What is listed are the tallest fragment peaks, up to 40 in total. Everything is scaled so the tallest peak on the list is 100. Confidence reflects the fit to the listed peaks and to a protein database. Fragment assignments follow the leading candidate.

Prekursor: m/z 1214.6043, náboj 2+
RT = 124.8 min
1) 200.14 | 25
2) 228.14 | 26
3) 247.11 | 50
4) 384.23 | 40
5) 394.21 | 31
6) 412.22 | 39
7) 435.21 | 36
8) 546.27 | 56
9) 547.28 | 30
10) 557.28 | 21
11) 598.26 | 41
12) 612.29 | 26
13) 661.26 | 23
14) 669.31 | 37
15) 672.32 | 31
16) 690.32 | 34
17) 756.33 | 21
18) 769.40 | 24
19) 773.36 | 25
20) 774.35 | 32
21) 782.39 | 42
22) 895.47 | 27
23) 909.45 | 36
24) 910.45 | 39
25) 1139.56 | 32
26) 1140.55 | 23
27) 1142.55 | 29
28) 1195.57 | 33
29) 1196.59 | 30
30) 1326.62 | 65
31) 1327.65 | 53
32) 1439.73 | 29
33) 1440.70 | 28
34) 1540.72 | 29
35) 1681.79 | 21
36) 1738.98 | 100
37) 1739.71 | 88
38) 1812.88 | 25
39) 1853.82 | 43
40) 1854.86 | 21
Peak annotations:
435.21,y3 +C[Carbamidomethyl]QK
598.26,y4 +Y
669.31,y5 +A
782.39,y6 +L
895.47,y7 +I
1195.57,y10 +NAD
1326.62,y11 +M
1540.72,y13 +TI
1142.55,y20++
412.22,b5
690.32,b7 +YD
394.21,b5-H2O
557.28,b6-H2O
1812.88,b18-H2O
Possible peptides:
#1 SGPGLYDPTTIMNADILAYC[Carbamidomethyl]QK (prob. 90%)
Mods: carbamidomethylation on C20
Molecular formula: C106H166N26O35S2
Calculated monoisotopic mass: 2427.1450 Da
Backbone bonds with an ion: 11 of 21
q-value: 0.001
Protein: Protein cornichon homolog 1 (CNIH1, O95406)
Protein positions: 96-117
Measured neutral mass: 2427.194 Da

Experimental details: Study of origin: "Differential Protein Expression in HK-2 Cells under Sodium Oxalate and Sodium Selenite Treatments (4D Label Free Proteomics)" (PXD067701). organism=Homo sapiens. Urea lysis, FASP trypsin digestion; nanoLC (EASY nLC 1200, 30 cm C18, 150 min gradient) on Q Exactive HF-X, data-dependent acquisition, HCD top 60. Conditions of this sample: strain: HK-2; material: cells; treatment: sodium oxalate. Cleavage enzyme: trypsin. The technique used to fragment the peptides was HCD.